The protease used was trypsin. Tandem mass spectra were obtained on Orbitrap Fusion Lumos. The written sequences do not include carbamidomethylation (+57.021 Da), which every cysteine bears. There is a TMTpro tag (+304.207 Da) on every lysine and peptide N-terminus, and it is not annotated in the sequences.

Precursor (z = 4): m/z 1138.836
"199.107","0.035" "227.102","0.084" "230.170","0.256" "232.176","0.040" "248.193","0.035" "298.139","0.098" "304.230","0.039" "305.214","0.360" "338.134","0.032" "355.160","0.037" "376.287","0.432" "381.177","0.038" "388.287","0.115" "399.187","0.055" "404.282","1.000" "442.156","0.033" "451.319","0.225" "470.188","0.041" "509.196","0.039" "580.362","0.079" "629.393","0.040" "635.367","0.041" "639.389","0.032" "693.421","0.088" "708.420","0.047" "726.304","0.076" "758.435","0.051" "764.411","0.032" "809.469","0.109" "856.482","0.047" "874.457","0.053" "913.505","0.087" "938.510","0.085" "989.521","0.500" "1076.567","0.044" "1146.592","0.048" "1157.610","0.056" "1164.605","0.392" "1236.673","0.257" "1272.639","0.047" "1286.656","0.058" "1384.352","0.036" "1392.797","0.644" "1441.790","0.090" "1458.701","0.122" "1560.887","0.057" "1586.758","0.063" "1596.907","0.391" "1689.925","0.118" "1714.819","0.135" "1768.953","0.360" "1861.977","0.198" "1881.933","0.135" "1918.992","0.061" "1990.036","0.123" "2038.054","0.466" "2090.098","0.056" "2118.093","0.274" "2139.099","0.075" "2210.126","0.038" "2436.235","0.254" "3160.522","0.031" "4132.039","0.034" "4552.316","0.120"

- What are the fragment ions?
  451.319 y1; 580.362 y2; 708.420 y3; 809.469 y4; 938.510 y5; 1164.605 y7; 1596.907 y8; 1768.953 y10; 2038.054 y13; 2139.099 y14; 2210.126 y15; 2436.235 y17; 3160.522 y25; 404.282 b1; 629.393 b3; 758.435 b4; 639.389 b6++; 1392.797 b7; 1560.887 b9; 1689.925 b10; 1146.592 y7-H2O; 4132.039 y31-NH3; 376.287 a1; 4552.316 p; 199.107 TP internal; 227.102 PE internal; 298.139 PAE internal; 355.160 PQE internal; 399.187 PEAT internal; 442.156 PGDGD internal; 635.367 SKD internal; 764.411 ESKD internal; 874.457 PGDGDK internal; 989.521 PQESKD internal; 305.214 intact tag

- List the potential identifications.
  {"VPQESKDPAEGNGAQPEATPGDGDKPEETQEK": "99%"}

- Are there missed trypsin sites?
  Cleavage was missed after K6, for a total of 1.

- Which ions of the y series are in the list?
  y1, y2, y3, y4, y5, y7, y8, y10, y13, y14, y15, y17 and y25.